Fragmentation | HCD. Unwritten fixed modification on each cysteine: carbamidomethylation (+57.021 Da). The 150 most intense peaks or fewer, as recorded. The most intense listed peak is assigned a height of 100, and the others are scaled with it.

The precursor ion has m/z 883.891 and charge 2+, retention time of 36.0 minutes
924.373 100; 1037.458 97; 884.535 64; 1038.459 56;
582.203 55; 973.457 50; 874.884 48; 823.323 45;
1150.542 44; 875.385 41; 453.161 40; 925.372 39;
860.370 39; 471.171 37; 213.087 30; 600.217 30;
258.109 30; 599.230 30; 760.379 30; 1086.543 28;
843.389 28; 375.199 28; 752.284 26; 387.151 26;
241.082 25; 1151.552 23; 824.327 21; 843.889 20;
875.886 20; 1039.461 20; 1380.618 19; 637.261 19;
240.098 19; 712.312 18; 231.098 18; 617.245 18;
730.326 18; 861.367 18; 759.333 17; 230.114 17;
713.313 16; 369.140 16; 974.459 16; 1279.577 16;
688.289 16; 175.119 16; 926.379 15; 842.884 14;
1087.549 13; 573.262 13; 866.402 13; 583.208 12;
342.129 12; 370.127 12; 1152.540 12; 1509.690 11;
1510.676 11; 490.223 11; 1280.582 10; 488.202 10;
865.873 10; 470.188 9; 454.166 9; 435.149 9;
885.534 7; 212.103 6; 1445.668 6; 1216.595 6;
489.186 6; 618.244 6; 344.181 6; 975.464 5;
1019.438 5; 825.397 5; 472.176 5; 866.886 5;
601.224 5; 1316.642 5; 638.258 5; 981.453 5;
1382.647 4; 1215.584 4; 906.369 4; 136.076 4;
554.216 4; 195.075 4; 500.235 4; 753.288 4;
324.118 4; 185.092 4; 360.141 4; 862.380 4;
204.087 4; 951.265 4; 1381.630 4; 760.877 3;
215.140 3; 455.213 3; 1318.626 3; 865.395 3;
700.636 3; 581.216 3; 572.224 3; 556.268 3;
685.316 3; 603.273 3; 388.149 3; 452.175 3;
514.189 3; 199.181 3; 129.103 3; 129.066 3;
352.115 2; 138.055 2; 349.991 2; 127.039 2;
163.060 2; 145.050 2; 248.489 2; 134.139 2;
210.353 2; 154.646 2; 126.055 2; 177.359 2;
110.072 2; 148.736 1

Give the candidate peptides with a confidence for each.
QEETEILTADM[Oxidation]DAER, 99%

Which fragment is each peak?
175.119: y1
213.087: int(ET-H2O)
215.140: int(LT)
230.114: a2
231.098: int(ET)
240.098: b2-H2O
241.082: b2-NH3
258.109: b2
342.129: int(EET-H2O)
344.181: int(TEI)
360.141: int(EET)
369.140: b3-H2O
370.127: b3-NH3
375.199: y3
387.151: b3
470.188: b4-H2O
471.171: b4-NH3
472.176: b4-NH3 13C
488.202: b4
489.186: int(EETE)
490.223: y4
573.262: y5-CH4SO
599.230: b5-H2O
600.217: b5-NH3
601.224: b5-NH3 13C
617.245: b5
618.244: b5 13C
637.261: y5
638.258: y5 13C
688.289: y6-CH4SO
712.312: b6-H2O
713.313: b6-H2O 13C
730.326: b6
752.284: y6
753.288: y6 13C
823.323: y7
824.327: y7 13C
825.397: b7-H2O
860.370: y8-CH4SO
861.367: y8-CH4SO 13C
874.884: precursor-H2O^2
875.385: precursor-H2O^2 13C
875.886: precursor-H2O^2 13C2
906.369: y8-H2O
924.373: y8
925.372: y8 13C
926.379: y8 13C2
973.457: y9-CH4SO
974.459: y9-CH4SO 13C
975.464: y9-CH4SO 13C2
1019.438: y9-H2O
1037.458: y9
1038.459: y9 13C
1039.461: y9 13C2
1086.543: y10-CH4SO
1087.549: y10-CH4SO 13C
1150.542: y10
1151.552: y10 13C
1215.584: y11-CH4SO
1216.595: y11-CH4SO 13C
1279.577: y11
1280.582: y11 13C
1316.642: y12-CH4SO
1445.668: y13-CH4SO

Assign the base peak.
The annotation at m/z 924.373 is y8, which stands for the last 8 residues (TADMDAER), charge 1+.